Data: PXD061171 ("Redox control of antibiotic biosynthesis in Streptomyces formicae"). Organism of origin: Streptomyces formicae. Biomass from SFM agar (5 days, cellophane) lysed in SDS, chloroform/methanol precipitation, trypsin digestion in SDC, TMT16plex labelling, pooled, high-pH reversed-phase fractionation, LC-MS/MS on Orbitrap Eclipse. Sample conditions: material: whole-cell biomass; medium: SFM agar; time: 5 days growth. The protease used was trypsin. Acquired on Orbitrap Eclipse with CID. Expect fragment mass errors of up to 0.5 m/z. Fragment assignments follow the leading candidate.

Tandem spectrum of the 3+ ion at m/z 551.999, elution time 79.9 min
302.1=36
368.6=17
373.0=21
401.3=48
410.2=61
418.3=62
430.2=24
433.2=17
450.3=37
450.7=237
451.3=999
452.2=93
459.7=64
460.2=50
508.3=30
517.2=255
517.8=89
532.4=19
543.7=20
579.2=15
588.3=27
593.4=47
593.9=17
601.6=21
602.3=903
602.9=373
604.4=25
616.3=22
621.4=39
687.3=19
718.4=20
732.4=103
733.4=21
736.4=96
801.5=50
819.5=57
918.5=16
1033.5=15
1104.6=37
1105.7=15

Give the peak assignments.
y1+ +K(tmtpro) (451.3), y3+ +AV (621.4), y4+ +D (736.4), b2+ +(tmtpro)-LW (604.4), b4+ +GA (732.4), b5+ +S (819.5), b5++ (410.2), b6+ +V (918.5), b6++ (459.7), b7++ +D (517.8), b8+ +A (1104.6), b9++ +V (602.3), b5-H2O+ (801.5), b5-H2O++ (401.3), b6-H2O++ (450.7), b7-H2O++ (508.3), b9-H2O++ (593.4), y1+ iso1 (452.2), b4+ iso1 (733.4), b8+ iso1 (1105.7)

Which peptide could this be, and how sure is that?
(tmtpro)-LWGASVDAVK(tmtpro), 99%

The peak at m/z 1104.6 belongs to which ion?
What appears at m/z 1104.6 is b8+, namely the first 8 residues (LWGASVDA), charge 1+.

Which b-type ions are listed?
b2, b4, b5, b6, b7, b8 and b9.

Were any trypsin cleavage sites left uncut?
Missed cleavages: none.

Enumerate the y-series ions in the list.
y1, y3 and y4.